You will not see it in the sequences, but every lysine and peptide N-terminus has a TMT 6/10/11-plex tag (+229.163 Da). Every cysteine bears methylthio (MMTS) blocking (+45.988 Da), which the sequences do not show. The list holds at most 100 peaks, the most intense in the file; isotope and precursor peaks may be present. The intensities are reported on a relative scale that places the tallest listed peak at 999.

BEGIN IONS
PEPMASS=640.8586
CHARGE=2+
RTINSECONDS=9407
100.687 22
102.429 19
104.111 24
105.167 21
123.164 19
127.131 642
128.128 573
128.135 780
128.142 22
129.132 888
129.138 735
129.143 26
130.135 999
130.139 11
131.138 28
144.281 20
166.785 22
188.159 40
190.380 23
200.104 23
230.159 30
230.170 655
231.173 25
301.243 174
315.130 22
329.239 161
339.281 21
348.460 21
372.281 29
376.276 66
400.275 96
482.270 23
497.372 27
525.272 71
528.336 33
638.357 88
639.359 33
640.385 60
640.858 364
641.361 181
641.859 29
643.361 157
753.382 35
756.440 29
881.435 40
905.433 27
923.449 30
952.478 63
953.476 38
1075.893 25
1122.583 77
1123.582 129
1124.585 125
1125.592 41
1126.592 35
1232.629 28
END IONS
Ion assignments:
- y1 +K, 376.28
- y2 +C, 525.27
- y3 +L, 638.36
- y4 +D, 753.38
- y5 +Q, 881.44
- y6 +A, 952.48
- b1 +V, 329.24
- b2 +A, 400.28
- b3 +Q, 528.34
- b4 +D, 643.36
- b5 +L, 756.44
- b6 +C, 905.43
- a1, 301.24
- a2, 372.28
- parent++, 640.86
- int(AQ), 200.10
- int(AQD), 315.13
- intact tag, 230.17
- reporter, 127.13
- reporter, 128.13
- reporter, 128.14
- reporter, 128.14
- reporter, 129.13
- reporter, 129.14
- reporter, 129.14
- reporter, 130.14
- reporter, 130.14
- reporter, 131.14
- intact tag isotope, 231.17
- y3 isotope, 639.36
- parent++ isotope, 641.36
- parent++ 2nd isotope, 641.86
- y6 isotope, 953.48
Possible identities:
  VAQDLCK | 99%
Modifications: only the fixed ones
Mass error: -0.6 ppm
Matched intensity: 89%
Cleavages seen: 6 of 6
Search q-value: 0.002
Source protein: Electron transfer flavoprotein subunit alpha, mitochondrial (ETFA, A0A5F9CIA0)
Residues: 63-69
Order not shown by the fragments: none

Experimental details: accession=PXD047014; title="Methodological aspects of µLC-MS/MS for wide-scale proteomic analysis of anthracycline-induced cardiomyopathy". Source organism: Oryctolagus cuniculus. Sample details: strain: New Zealand White; material: left ventricular myocardium; tmt channels: daunorubicin-treated and saline control, 3 animals each. The digesting enzyme was trypsin. Fragmentation was carried out by HCD, with Q Exactive as the instrument.